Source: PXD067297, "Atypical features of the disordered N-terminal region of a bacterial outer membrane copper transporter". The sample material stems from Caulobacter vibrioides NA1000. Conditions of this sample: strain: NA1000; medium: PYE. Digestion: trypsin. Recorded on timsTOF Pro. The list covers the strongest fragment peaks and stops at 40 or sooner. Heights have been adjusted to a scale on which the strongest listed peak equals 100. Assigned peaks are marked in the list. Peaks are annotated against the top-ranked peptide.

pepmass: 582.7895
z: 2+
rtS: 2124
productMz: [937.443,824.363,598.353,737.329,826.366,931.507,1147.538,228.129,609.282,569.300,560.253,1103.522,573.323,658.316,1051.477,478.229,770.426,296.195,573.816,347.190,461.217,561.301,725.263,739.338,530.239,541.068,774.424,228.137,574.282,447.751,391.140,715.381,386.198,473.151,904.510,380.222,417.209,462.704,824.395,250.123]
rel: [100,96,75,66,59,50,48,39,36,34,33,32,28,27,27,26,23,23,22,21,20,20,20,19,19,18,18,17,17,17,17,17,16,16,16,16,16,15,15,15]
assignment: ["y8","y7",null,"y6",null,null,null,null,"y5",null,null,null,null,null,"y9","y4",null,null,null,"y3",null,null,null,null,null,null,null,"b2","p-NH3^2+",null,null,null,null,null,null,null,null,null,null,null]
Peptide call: LNLSQMMAQ(+0.98)K, probability 0.98
Mass error: -2.9 ppm | Intensity explained: 34% | Bonds covered: 7 of 9 | Taxon: Caulobacter vibrioides | Precursor neutral mass: 1163.564 Da | Order not shown by the fragments: A8-K10